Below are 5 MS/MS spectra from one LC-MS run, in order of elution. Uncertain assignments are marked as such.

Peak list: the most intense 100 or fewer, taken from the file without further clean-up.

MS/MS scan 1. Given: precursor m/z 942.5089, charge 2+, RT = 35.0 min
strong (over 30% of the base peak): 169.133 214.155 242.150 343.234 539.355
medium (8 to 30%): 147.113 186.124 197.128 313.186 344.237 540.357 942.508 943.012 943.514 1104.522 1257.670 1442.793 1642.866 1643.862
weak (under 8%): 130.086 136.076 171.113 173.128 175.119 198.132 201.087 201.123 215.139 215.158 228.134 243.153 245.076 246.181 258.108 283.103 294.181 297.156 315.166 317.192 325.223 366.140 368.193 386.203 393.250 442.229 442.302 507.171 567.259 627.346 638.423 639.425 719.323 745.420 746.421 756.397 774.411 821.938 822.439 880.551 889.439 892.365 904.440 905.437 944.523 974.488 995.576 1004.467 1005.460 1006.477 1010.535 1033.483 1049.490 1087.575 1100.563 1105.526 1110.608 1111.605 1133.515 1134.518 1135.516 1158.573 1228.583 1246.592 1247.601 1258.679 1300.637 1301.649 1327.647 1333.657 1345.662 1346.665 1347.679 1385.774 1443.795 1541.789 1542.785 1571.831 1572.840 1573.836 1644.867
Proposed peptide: [Carbamidomethyl]-AIAEGKFDDEIVPVPVK
How sure: 65%
Next best: none of these - 35%
Observed mass: 1883.003 Da
Peak assignments:
130.086 → y1-NH3
147.113 → y1
169.133 → VP-CO internal
186.124 → GK internal
197.128 → VP internal
198.132 → VP internal isotope
201.087 → AE internal
214.155 → a2
215.158 → a2 isotope
242.150 → b2
243.153 → b2 isotope
245.076 → DE internal
246.181 → y2
258.108 → AEG internal
294.181 → PVP internal
297.156 → EGK-H2O internal
313.186 → b3
315.166 → EGK internal
325.223 → y3-H2O
343.234 → y3
344.237 → y3 isotope
386.203 → AEGK internal
393.250 → VPVP internal
442.229 → b4
442.302 → y4
507.171 → FDDE internal
539.355 → y5
540.357 → y5 isotope
567.259 → b10++
627.346 → b6
638.423 → y6
639.425 → y6 isotope
746.421 → a7
756.397 → b7-H2O
774.411 → b7
821.938 → y15++
822.439 → y15++ isotope
880.551 → y8
889.439 → b8
942.508 → precursor++
943.012 → precursor++ isotope
943.514 → precursor++ 2nd isotope
995.576 → y9
1004.467 → b9
1110.608 → y10
1111.605 → y10 isotope
1133.515 → b10
1134.518 → b10 isotope
1135.516 → b10 2nd isotope
1228.583 → b11-H2O
1246.592 → b11
1247.601 → b11 isotope
1257.670 → y11
1258.679 → y11 isotope
1327.647 → b12-H2O
1345.662 → b12
1346.665 → b12 isotope
1347.679 → b12 2nd isotope
1385.774 → y12
1442.793 → y13
1443.795 → y13 isotope
1541.789 → b14
1542.785 → b14 isotope
1571.831 → y14
1572.840 → y14 isotope
1573.836 → y14 2nd isotope
1642.866 → y15
1643.862 → y15 isotope
1644.867 → y15 2nd isotope

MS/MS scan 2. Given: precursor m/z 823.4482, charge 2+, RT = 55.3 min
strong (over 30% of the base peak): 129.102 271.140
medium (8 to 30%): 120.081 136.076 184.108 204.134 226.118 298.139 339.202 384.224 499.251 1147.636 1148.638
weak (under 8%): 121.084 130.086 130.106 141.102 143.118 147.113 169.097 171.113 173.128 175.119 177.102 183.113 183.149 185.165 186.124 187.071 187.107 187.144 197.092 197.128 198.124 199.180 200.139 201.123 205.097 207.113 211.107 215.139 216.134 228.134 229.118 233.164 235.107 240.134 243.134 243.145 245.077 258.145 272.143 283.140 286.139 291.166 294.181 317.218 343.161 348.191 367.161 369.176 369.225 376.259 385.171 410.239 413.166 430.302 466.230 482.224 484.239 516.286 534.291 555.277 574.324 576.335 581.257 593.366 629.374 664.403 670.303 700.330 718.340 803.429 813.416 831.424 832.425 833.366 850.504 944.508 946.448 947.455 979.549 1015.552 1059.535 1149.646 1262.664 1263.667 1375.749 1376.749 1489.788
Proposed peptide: [Carbamidomethyl]-VNLDPAESVAYLIGK
How sure: 85%
Next best: none of these - 15%
Observed mass: 1644.882 Da
Residues the ladder does not order: P5-A6, S8-V9
Peak assignments:
129.102 → a1
130.086 → y1-NH3
130.106 → a1 isotope
136.076 → imm. Y
141.102 → PA-CO internal
143.118 → VA-CO internal
147.113 → y1
169.097 → PA internal
171.113 → VA internal
186.124 → y2-H2O
187.107 → y2-NH3
200.139 → NL-CO internal
201.123 → LD-CO internal
204.134 → y2
207.113 → AY-CO internal
228.134 → NL internal
229.118 → LD internal
235.107 → AY internal
240.134 → SVA-H2O internal
243.145 → a2
258.145 → SVA internal
271.140 → b2
272.143 → b2 isotope
298.139 → PAE internal
317.218 → y3
343.161 → NLD internal
348.191 → AYL internal
384.224 → b3
385.171 → PAES internal
413.166 → DPAE internal
430.302 → y4
482.224 → b4-NH3
484.239 → PAESV internal
499.251 → b4
555.277 → PAESVA internal
574.324 → y11++
576.335 → y5-NH3
593.366 → y5
664.403 → y6
850.504 → y8
979.549 → y9
1147.636 → y11
1148.638 → y11 isotope
1149.646 → y11 2nd isotope
1262.664 → y12
1263.667 → y12 isotope
1375.749 → y13
1376.749 → y13 isotope
1489.788 → y14

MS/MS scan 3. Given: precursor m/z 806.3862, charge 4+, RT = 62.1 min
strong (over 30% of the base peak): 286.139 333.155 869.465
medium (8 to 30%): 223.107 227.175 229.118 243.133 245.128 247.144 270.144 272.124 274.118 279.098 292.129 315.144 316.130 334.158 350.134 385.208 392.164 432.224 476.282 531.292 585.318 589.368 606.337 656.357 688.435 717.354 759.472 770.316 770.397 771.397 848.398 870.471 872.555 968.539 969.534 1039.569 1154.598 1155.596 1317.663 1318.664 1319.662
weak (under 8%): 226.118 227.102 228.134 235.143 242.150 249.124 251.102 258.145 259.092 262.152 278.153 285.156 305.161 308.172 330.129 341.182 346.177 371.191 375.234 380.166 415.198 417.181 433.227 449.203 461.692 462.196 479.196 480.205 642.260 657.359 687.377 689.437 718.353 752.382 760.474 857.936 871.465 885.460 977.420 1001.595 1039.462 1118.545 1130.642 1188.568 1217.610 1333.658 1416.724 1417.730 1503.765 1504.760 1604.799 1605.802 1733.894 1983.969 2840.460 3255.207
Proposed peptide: NAFVVADMPFM[Oxidation]SYQTSVYDAVVNAGHLMK picked at isotope +1
How sure: 95%
Observed mass: 3221.516 Da (M+1 peak)
Residues the ladder does not order: N1-F3, A6-D7, P9-Q14, G25-L27, M28-K29
Peak assignments:
223.107 → SY-CO internal
245.128 → PF internal
247.144 → FV internal
251.102 → SY internal
278.153 → y2
279.098 → YD internal
285.156 → VNA internal
286.139 → VAD internal
292.129 → YQ internal
305.161 → a3
308.172 → GHL internal
315.144 → b3-H2O
316.130 → b3-NH3
333.155 → b3
334.158 → b3 isotope
350.134 → YDA internal
380.166 → NAGH internal
385.208 → VVAD internal
392.164 → PFM[Oxidation] internal
415.198 → b4-NH3
417.181 → VADM internal
432.224 → b4
433.227 → b4 isotope
449.203 → VYDA internal
479.196 → PFM[Oxidation]S internal
480.205 → SYQT internal
531.292 → b5
585.318 → y5
642.260 → PFM[Oxidation]SY internal
656.357 → y6
657.359 → y6 isotope
717.354 → b7
718.353 → b7 isotope
752.382 → y14++
770.316 → PFM[Oxidation]SYQ internal
770.397 → y7
771.397 → y7 isotope
848.398 → b8
857.936 → y16-H2O++
869.465 → y8
870.471 → y8 isotope
968.539 → y9
969.534 → y9 isotope
1039.569 → y10
1154.598 → y11
1155.596 → y11 isotope
1317.663 → y12
1318.664 → y12 isotope
1319.662 → y12 2nd isotope
1416.724 → y13
1417.730 → y13 isotope
1503.765 → y14
1504.760 → y14 isotope
1604.799 → y15
1605.802 → y15 isotope

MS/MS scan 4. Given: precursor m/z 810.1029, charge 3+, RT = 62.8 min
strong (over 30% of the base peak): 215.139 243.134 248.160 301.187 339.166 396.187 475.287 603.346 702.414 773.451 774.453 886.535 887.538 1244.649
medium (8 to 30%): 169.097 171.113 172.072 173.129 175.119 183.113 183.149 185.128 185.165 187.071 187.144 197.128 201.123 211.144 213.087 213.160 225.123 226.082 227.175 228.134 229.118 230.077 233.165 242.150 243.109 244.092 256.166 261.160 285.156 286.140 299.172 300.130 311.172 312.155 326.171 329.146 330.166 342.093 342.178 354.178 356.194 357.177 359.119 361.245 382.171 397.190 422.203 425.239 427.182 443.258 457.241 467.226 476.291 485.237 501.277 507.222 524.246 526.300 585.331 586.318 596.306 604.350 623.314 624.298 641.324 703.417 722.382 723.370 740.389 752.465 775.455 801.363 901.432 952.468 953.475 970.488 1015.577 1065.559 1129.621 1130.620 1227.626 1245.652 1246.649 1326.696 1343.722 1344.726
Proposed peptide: ELNGAGVVETLVDNEIAVQNLTK picked at isotope +2
How sure: 99%
Observed mass: 2427.287 Da (M+2 peak)
Residues the ladder does not order: E1-L2, G4-A5, G6-V7, E9-T10, T22-K23
Peak assignments:
171.113 → AV internal
172.072 → NG internal
185.128 → IA internal
185.165 → LV-CO internal
201.123 → VE-CO internal
213.160 → LV internal
215.139 → a2
225.123 → b2-H2O
226.082 → NE-H2O internal
228.134 → LN internal
229.118 → VE internal
230.077 → DN internal
243.109 → QN internal
243.134 → b2
244.092 → NE internal
248.160 → y2
256.166 → GVV internal
285.156 → LNG internal
299.172 → AVQ internal
300.130 → NGAG internal
312.155 → VET-H2O internal
329.146 → VDN internal
330.166 → VET internal
339.166 → b3-H2O
342.178 → VQN internal
356.194 → QNL internal
357.177 → b3
359.119 → DNE internal
361.245 → y3
396.187 → b4-H2O
397.190 → b4-H2O isotope
457.241 → a5
467.226 → b5-H2O
475.287 → y4
476.291 → y4 isotope
485.237 → b5
524.246 → b6-H2O
585.331 → y5-H2O
586.318 → y5-NH3
603.346 → y5
604.350 → y5 isotope
623.314 → b7-H2O
624.298 → b7-NH3
641.324 → b7
702.414 → y6
703.417 → y6 isotope
722.382 → b8-H2O
723.370 → b8-NH3
740.389 → b8
773.451 → y7
774.453 → y7 isotope
775.455 → y7 2nd isotope
886.535 → y8
887.538 → y8 isotope
952.468 → b10-H2O
953.475 → b10-H2O isotope
970.488 → b10
1015.577 → y9
1065.559 → b11-H2O
1129.621 → y10
1130.620 → y10 isotope
1227.626 → y11-NH3
1244.649 → y11
1245.652 → y11 isotope
1246.649 → y11 2nd isotope
1326.696 → y12-NH3
1343.722 → y12
1344.726 → y12 isotope

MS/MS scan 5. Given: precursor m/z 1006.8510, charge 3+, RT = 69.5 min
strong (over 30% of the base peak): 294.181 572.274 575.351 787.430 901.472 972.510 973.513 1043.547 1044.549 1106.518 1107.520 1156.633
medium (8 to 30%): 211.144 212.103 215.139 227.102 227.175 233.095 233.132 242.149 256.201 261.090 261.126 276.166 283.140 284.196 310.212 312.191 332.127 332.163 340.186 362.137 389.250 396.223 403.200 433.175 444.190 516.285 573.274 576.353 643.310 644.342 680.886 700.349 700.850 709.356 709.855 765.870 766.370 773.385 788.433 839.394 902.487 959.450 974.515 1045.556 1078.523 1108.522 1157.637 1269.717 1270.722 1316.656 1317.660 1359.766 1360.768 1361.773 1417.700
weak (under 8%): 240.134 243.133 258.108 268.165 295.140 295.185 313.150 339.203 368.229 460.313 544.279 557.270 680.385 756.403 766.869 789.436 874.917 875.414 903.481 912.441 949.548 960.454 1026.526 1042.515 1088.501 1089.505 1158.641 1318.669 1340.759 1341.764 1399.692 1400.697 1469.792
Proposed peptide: M[Oxidation]IAALQEEGFPITMEALLAANPDSVITR picked at isotope +1
How sure: 99%
Observed mass: 3017.531 Da (M+1 peak)
Residues the ladder does not order: M1-I2, E8-G9, P11-I12, P22-D23, S24-V25, T27-R28
Peak assignments:
211.144 → PI internal
212.103 → NP internal
215.139 → IT internal
227.175 → LL internal
233.095 → TM internal
233.132 → a2
242.149 → LQ internal
258.108 → QE internal
261.090 → ME internal
261.126 → b2
268.165 → b3-CH4SO
276.166 → y2
283.140 → ANP internal
294.181 → PIT-H2O internal
295.185 → PIT-H2O internal isotope
312.191 → PIT internal
332.127 → MEA internal
332.163 → b3
339.203 → b4-CH4SO
362.137 → TME internal
389.250 → y3
403.200 → b4
433.175 → TMEA internal
516.285 → b5
572.274 → PITME internal
573.274 → PITME internal isotope
575.351 → y5
576.353 → y5 isotope
643.310 → PITMEA internal
644.342 → b6
773.385 → b7
787.430 → y7
788.433 → y7 isotope
789.436 → y7 2nd isotope
901.472 → y8
959.450 → b9
960.454 → b9 isotope
972.510 → y9
973.513 → y9 isotope
974.515 → y9 2nd isotope
1026.526 → y10-NH3
1042.515 → b10-CH4SO
1043.547 → y10
1044.549 → y10 isotope
1045.556 → y10 2nd isotope
1078.523 → a10
1088.501 → b10-H2O
1089.505 → b10-H2O isotope
1106.518 → b10
1107.520 → b10 isotope
1108.522 → b10 2nd isotope
1156.633 → y11
1157.637 → y11 isotope
1158.641 → y11 2nd isotope
1269.717 → y12
1270.722 → y12 isotope
1316.656 → b12
1317.660 → b12 isotope
1318.669 → b12 2nd isotope
1340.759 → y13
1341.764 → y13 isotope
1399.692 → b13-H2O
1400.697 → b13-H2O isotope
1417.700 → b13
1469.792 → y14

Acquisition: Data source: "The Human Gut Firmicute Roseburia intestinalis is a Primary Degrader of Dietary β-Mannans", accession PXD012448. Species of origin: Roseburia intestinalis L1-82. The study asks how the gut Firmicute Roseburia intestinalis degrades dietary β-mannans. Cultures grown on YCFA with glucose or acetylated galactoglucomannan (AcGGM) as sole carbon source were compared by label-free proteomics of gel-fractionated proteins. Conditions of this sample: strain: L1-82; genome: PRJNA30005; medium: YCFA with 0.5% glucose; time: mid-exponential phase. Proteolysis: trypsin. The peptide ions were fragmented by HCD; the mass spectrometer was Q Exactive.